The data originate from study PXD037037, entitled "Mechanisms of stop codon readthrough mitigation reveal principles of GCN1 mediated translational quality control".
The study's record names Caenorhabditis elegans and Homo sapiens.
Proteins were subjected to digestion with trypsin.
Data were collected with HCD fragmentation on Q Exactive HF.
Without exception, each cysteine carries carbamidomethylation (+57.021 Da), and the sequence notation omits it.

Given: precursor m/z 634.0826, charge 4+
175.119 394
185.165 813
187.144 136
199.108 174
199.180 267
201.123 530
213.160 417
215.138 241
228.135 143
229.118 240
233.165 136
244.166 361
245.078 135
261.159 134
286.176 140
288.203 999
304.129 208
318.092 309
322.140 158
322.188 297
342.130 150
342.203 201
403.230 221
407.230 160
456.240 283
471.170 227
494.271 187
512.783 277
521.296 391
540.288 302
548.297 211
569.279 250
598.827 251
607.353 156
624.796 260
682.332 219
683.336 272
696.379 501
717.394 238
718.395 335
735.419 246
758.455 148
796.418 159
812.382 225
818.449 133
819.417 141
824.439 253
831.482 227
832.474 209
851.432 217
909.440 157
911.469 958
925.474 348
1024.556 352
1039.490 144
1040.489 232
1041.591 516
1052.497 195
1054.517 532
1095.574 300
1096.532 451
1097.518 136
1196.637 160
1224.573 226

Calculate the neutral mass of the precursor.
2532.301 Da, which is the difference m/z − 1.00728 multiplied by 4.

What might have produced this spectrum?
TAIAHLQTASDDITAISQGVHDIR
Estimated confidence: almost certain

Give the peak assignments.
175.119 y1; 288.203 y2; 403.230 y3; 540.288 y4; 696.379 y6; 824.439 y7; 911.469 y8; 456.240 y8++; 1024.556 y9; 512.783 y9++; 1095.574 y10; 548.297 y10++; 1196.637 y11; 598.827 y11++; 286.176 b3; 494.271 b5; 607.353 b6; 735.419 b7; 1224.573 b12; 717.394 b7-H2O; 718.395 b7-NH3; 818.449 b8-H2O; 318.092 internal-SDD; 322.188 internal-IAH